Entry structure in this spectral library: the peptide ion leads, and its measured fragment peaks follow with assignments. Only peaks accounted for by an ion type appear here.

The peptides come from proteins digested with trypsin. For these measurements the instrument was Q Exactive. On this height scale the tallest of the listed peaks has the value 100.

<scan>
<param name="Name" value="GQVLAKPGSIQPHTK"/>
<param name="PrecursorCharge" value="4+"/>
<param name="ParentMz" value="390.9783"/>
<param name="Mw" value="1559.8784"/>
<peak_list>
<ion mz="101.071" intensity="7.8" label="immonium Q"/>
<ion mz="110.072" intensity="12.3" label="immonium H"/>
<ion mz="129.103" intensity="100.0" label="y1-H2O"/>
<ion mz="130.087" intensity="8.3" label="y1-NH3"/>
<ion mz="147.113" intensity="10.3" label="y1"/>
<ion mz="158.093" intensity="3.0" label="a2"/>
<ion mz="169.061" intensity="26.0" label="b2-NH3"/>
<ion mz="186.088" intensity="33.9" label="b2"/>
<ion mz="230.151" intensity="3.6" label="y2-H2O"/>
<ion mz="240.135" intensity="4.9" label="GSI-H2O internal"/>
<ion mz="242.115" intensity="8.5" label="PGS internal"/>
<ion mz="248.161" intensity="10.3" label="y2"/>
<ion mz="258.146" intensity="2.9" label="GSI internal"/>
<ion mz="336.167" intensity="3.5" label="PHT internal"/>
<ion mz="355.199" intensity="3.1" label="PGSI internal"/>
<ion mz="367.210" intensity="7.3" label="y3-H2O"/>
<ion mz="385.222" intensity="10.9" label="y3"/>
<ion mz="464.264" intensity="8.5" label="y4-H2O"/>
<ion mz="482.273" intensity="34.5" label="y4"/>
<ion mz="592.322" intensity="3.3" label="y5-H2O"/>
<ion mz="593.306" intensity="10.4" label="y5-NH3"/>
<ion mz="810.448" intensity="2.5" label="y7"/>
<ion mz="867.468" intensity="11.3" label="y8"/>
<ion mz="964.526" intensity="40.9" label="y9"/>
<ion mz="1092.621" intensity="3.9" label="y10"/>
</peak_list>
</scan>
Assignment confidence: firm

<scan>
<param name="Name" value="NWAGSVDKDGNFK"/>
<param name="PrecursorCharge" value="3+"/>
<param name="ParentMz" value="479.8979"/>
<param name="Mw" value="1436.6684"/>
<peak_list>
<ion mz="120.081" intensity="55.8" label="immonium F"/>
<ion mz="129.102" intensity="100.0" label="y1-H2O"/>
<ion mz="130.087" intensity="30.9" label="y1-NH3"/>
<ion mz="147.113" intensity="46.6" label="y1"/>
<ion mz="159.092" intensity="82.4" label="immonium W"/>
<ion mz="198.088" intensity="5.8" label="AGS-H2O internal"/>
<ion mz="216.098" intensity="16.5" label="AGS internal"/>
<ion mz="226.119" intensity="22.4" label="GSV-H2O internal"/>
<ion mz="244.130" intensity="14.9" label="GSV internal"/>
<ion mz="273.135" intensity="52.6" label="a2"/>
<ion mz="284.103" intensity="12.9" label="b2-NH3"/>
<ion mz="287.098" intensity="12.3" label="DGN internal"/>
<ion mz="294.181" intensity="22.5" label="y2"/>
<ion mz="301.129" intensity="5.6" label="b2"/>
<ion mz="448.218" intensity="4.3" label="y4-NH3"/>
<ion mz="461.733" intensity="4.3" label="y8++"/>
<ion mz="465.245" intensity="32.8" label="y4"/>
<ion mz="505.250" intensity="4.8" label="y9++"/>
<ion mz="563.243" intensity="4.1" label="y5-NH3"/>
<ion mz="580.272" intensity="34.5" label="y5"/>
<ion mz="708.368" intensity="18.8" label="y6"/>
<ion mz="823.393" intensity="72.6" label="y7"/>
<ion mz="922.470" intensity="4.7" label="y8"/>
<ion mz="1066.510" intensity="38.4" label="y10"/>
<ion mz="1137.541" intensity="14.6" label="y11"/>
</peak_list>
</scan>
Assignment confidence: firm